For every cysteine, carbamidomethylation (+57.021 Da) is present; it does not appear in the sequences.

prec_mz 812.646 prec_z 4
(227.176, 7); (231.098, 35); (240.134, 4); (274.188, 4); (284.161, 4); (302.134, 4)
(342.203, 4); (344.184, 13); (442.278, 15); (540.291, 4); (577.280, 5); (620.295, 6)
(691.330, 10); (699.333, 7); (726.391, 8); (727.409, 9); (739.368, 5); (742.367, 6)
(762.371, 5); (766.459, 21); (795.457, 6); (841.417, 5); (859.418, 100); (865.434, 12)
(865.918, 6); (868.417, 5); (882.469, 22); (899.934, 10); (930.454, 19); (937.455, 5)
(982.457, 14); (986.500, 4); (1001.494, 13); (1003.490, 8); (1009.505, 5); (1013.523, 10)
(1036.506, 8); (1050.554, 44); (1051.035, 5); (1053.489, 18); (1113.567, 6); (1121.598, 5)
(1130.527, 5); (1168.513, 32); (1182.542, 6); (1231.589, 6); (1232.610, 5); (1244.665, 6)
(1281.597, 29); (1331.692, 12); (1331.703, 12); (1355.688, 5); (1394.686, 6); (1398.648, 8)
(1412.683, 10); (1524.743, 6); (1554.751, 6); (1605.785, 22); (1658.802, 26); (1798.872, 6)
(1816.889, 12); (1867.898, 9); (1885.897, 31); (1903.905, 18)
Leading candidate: ILDGAEGKDHPVVPDDASSLTEAAPAATAADDK (prob. 99%)
Modifications: none; Theoretical neutral mass: 3246.5528 Da; Protein match: Preprotein translocase subunit YajC (SRIMR7_34230, A0ABY3ZA70); Species: Streptomyces rimosus; Observed mass: 3246.555 Da; Order taken from the database: G4-H10, P11-V12, P14-D16, T28-K33
Fragment annotation: [(227.176, "b2"), (231.098, "internal-TE"), (240.134, "internal-AAP"), (302.134, "y6-NH3^2"), (342.203, "b3"), (344.184, "internal-LTE"), (577.280, "b17^3"), (620.295, "y6"), (691.330, "y7"), (762.371, "y8"), (841.417, "y9-H2O"), (859.418, "y9"), (865.434, "b17^2"), (899.934, "b18-H2O^2"), (930.454, "y10"), (1001.494, "y11"), (1036.506, "b10"), (1130.527, "y12"), (1231.589, "y13"), (1232.610, "b12"), (1331.692, "b13"), (1658.802, "b16"), (1798.872, "b18-H2O"), (1816.889, "b18"), (1885.897, "b19-H2O"), (1903.905, "b19")]

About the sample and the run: The material is from Streptomyces rimosus subsp. rimosus. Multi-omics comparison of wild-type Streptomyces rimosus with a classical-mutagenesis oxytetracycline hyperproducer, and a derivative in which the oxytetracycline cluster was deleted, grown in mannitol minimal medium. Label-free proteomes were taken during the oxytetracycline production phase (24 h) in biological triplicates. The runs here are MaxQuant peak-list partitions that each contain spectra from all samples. Recorded for this sample: material: cells. Protease used: trypsin. Measurements were performed with Q Exactive HF as the instrument. The peak lists were processed by MaxQuant, which moves fragments of known charge to their 1+ m/z.